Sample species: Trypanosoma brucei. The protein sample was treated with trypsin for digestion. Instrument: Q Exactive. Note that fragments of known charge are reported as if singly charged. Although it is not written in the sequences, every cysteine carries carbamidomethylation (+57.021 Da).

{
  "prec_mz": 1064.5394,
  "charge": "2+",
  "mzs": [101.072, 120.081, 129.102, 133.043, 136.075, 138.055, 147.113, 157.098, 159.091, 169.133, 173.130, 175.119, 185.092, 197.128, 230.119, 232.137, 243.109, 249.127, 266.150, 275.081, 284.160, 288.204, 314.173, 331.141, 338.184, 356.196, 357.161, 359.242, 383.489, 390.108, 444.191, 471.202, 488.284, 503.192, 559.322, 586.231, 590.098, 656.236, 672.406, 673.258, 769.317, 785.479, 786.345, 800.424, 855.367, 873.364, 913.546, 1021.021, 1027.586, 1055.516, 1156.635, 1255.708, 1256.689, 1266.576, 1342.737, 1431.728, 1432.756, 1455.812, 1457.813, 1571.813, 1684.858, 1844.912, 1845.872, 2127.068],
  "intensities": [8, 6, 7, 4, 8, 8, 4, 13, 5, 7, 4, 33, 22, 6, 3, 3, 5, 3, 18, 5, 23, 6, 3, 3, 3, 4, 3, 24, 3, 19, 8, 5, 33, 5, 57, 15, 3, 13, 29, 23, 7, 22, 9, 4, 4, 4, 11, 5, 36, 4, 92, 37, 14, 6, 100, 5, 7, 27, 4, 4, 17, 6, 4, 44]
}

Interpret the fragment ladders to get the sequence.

The neutral mass is 2127.064 Da for the 2+ precursor at m/z 1064.5394.

From a start of water plus a proton (19.018), the y ions read from the C-terminal end:
y1 175.119: +156.101 = R
y2 288.204: +113.085 = L/I
y3 359.242: +71.038 = A
y4 488.284: +129.042 = E
y5 559.322: +71.038 = A
y6 672.406: +113.084 = L/I
y7 785.479: +113.073 = L/I
y8 913.546: +128.067 = Q
y9 1027.586: +114.040 = N
y10 1156.635: +129.049 = E
y11 1255.708: +99.073 = V
y12 1342.737: +87.029 = S
y13 1455.812: +113.075 = L/I
y(n) 1844.912: +389.100 = unidentified residues
From the last y ion to the intact peptide (MH+): 283.16 = unidentified residues

b series from the N-terminal end, starting value H+ (1.007):
b2 185.092: +184.085 = a gap consistent with P + S
b3 284.160: +99.068 = V
b4 444.191: +160.031 = C(+57.02)
b6 673.258: +229.067 = a gap consistent with D + N
b7 786.345: +113.087 = L/I
b8 873.364: +87.019 = S

Result: <gap 184.085>VC<gap 229.067>LSVENQLLAEALR, incomplete where a mass is shown. Any L could be I.

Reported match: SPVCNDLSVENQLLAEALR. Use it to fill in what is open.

SP weighs 184.085, for the gap of 184.085.
ND weighs 229.070, for the gap of 229.067.
Calculated mass 2127.063 Da; observed 2127.064 Da.

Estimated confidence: confident, 99%
Peaks accounted for: 101.072 (imm(Q)), 133.043 (imm(C(cam))), 157.098 (a2), 169.133 (internal-PV-CO), 175.119 (y1), 185.092 (b2), 197.128 (internal-PV), 243.109 (internal-NQ), 266.150 (b3-H2O), 275.081 (internal-CN), 284.160 (b3), 288.204 (y2), 314.173 (internal-LAE), 357.161 (internal-PVC), 359.242 (y3), 390.108 (internal-CND), 444.191 (b4), 471.202 (internal-PVCN), 488.284 (y4), 503.192 (internal-CNDL), 559.322 (y5), 586.231 (internal-PVCND), 656.236 (b6-NH3), 672.406 (y6), 673.258 (b6), 769.317 (b7-NH3), 785.479 (y7), 786.345 (b7), 855.367 (b8-H2O), 873.364 (b8), 913.546 (y8), 1021.021 (y18^2+), 1027.586 (y9), 1055.516 (precursor-H2O^2+), 1156.635 (y10), 1255.708 (y11), 1342.737 (y12), 1455.812 (y13), 1684.858 (y15), 1844.912 (y16)